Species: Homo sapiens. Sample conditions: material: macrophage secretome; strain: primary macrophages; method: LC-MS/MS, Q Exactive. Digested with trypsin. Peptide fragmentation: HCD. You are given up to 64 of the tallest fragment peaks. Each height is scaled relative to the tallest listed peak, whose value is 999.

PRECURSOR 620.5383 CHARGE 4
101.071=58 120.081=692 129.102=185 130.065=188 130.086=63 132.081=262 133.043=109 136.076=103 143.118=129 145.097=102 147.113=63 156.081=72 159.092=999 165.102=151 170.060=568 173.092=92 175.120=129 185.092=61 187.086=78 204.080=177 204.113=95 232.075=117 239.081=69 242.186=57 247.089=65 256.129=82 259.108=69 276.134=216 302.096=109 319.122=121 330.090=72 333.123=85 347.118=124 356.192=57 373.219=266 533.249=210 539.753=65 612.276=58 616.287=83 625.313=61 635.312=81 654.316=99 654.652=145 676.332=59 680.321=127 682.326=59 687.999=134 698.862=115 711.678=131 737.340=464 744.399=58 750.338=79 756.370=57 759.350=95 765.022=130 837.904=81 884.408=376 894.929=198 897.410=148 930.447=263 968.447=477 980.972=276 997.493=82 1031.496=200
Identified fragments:
Imm-F 120.08
Imm-C(cam) 133.04
Imm-Y 136.08
internal AT-CO 145.10
Imm-W 159.09
internal AT 173.09
y1 175.12
internal C(cam)A-CO 204.08
internal C(cam)A 232.08
internal KL 242.19
a2 319.12
internal C(cam)AT 333.12
b2 347.12
y3-NH3 356.19
y3 373.22
y4 533.25
precursor-NH3^4 616.29
y16^3 654.32
y16^3 iso1 654.65
y5 680.32
y17^3 688.00
y11^2 698.86
y18^3 711.68
y6 737.34
y12^2 756.37
y19^3 765.02
y13^2 837.90
y7 884.41
y14^2 894.93
y15^2 930.45
y16^2 980.97
y8 997.49
y17^2 1031.50
Peptide call: WC(cam)ATTANYDRDKLFGFC(cam)PTR
Match confidence: 99%
Next best: none
PTMs: carbamidomethylation on C2 and carbamidomethylation on C17
Chemical formula: C109H159N31O32S2
Calculated mass: 2478.1209 Da
Mass error: +1.3 ppm
Intensity explained: 62%
Cleavages seen: 16 of 19
Source protein: Matrix metalloproteinase-9 (MMP9, P14780)
Species: Homo sapiens
Residues the ladder does not order: R10-K12, P18-T19